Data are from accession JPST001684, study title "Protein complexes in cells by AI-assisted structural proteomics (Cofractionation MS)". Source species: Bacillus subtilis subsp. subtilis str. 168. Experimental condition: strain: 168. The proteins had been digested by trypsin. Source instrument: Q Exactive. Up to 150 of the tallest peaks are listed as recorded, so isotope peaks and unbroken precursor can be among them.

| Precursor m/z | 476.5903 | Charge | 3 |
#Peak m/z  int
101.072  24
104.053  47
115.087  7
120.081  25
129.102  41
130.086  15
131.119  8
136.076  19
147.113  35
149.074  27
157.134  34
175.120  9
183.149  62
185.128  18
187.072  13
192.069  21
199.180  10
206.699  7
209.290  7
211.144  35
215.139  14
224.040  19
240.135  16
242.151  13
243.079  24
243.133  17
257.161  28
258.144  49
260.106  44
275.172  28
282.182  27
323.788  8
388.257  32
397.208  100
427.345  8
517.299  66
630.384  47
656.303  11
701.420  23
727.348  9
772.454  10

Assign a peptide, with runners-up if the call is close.
MQPLADAAIELQK 99%

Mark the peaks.
101.072 Imm-Q, 104.053 Imm-M, 129.102 y1-18, 130.086 y1-17, 147.113 y1, 157.134 LA-28 internal, 183.149 PL-28 internal, 185.128 LA internal, 187.072 AD internal, 211.144 PL internal, 215.139 IE-28 internal, 242.151 LQ internal, 243.079 b2-17, 243.133 IE internal, 257.161 y2-18, 258.144 y2-17, 260.106 b2, 275.172 y2, 282.182 PLA internal, 388.257 y3, 397.208 PLAD internal, 517.299 y4, 630.384 y5, 656.303 b6, 701.420 y6, 727.348 b7, 772.454 y7

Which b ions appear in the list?
b2, b6 and b7.